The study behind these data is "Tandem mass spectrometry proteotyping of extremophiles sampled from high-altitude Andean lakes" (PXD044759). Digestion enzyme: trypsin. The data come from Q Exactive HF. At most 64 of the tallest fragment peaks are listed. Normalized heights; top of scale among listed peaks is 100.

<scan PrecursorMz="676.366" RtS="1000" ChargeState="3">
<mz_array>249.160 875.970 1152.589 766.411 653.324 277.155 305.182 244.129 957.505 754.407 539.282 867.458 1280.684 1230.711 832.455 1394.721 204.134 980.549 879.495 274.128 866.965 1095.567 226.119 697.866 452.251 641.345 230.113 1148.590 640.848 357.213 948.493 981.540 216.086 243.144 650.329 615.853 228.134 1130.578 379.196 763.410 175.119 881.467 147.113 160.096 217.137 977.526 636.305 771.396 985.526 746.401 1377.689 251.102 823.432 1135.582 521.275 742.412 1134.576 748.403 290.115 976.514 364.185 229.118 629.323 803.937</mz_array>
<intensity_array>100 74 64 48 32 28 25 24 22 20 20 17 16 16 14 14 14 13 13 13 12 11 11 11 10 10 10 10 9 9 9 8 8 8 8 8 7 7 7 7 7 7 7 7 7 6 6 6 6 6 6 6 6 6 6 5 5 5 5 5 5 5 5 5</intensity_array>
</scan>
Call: IYSGVLNKGDTILNSFTGK
Chance of being right: 50%
Could also be: IYSGVLNKGDTLLNSFTGK (confidence 50%)
I/L variants: identical fragment masses.
Neutral mass: 2026.076 Da
Assignments (top candidate): 147.11 y1, 204.13 y2, 226.12 internal SGV-H2O, 228.13 internal LN, 243.14 internal NK, 244.13 internal SGV, 249.16 a2, 251.10 internal YS, 277.16 b2, 305.18 y3, 357.21 internal SGVL, 364.19 b3, 452.25 y4, 521.28 y5-H2O, 539.28 y5, 636.31 y6-NH3, 640.85 y12^2, 641.35 y12^2 isotope, 653.32 y6, 697.87 y13^2, 748.40 y7-H2O, 754.41 y14^2, 766.41 y7, 803.94 y15^2, 832.46 y16^2, 866.97 y17-H2O^2, 867.46 y17-NH3^2, 875.97 y17^2, 879.50 y8, 948.49 y18-H2O^2, 957.51 y18^2, 980.55 y9, 1095.57 y10, 1130.58 b11-H2O, 1134.58 y11-H2O, 1135.58 y11-H2O isotope, 1148.59 b11, 1152.59 y11, 1280.68 y12, 1377.69 y13-NH3, 1394.72 y13